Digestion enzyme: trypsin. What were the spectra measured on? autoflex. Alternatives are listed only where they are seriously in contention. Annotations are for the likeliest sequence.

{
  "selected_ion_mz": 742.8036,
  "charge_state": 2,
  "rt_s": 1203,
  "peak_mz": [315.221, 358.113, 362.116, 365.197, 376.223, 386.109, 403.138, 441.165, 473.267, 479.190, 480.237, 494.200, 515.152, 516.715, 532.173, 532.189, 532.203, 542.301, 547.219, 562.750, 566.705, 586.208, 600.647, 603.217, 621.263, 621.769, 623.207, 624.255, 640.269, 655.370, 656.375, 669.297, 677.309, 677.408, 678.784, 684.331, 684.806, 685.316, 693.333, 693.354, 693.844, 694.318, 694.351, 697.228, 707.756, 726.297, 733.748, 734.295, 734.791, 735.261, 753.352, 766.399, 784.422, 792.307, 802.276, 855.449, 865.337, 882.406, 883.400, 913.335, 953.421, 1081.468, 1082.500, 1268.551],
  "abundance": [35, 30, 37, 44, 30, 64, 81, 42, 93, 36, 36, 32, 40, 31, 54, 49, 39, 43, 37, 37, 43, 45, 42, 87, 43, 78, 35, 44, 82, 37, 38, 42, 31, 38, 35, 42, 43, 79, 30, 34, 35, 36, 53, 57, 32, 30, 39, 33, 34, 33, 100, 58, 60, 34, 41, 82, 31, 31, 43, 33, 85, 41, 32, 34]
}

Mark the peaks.
376.223 y4, 473.267 y5, 640.269 y6, 753.352 y7, 882.406 y8, 953.421 y9, 621.263 y11++, 532.189 b4, 603.217 b5, 542.301 y6-H3PO4, 655.370 y7-H3PO4, 784.422 y8-H3PO4, 855.449 y9-H3PO4, 386.109 b3-H2O, 515.152 b4-NH3, 734.295 precursor-NH3++, 403.138 internal-NC[+57.0215]Q, 734.791 precursor-NH3++ isotope

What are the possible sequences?
ENC[+57.0215]QAELS[+79.9663]PAASK, probability 99%

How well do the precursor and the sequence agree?
-5.9 ppm, based on a calculated m/z of 742.8080.

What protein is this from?
Very large A-kinase anchor protein (CRYBG3, Q68DQ2), residues 905 to 917.

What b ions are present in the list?
b4 and b5.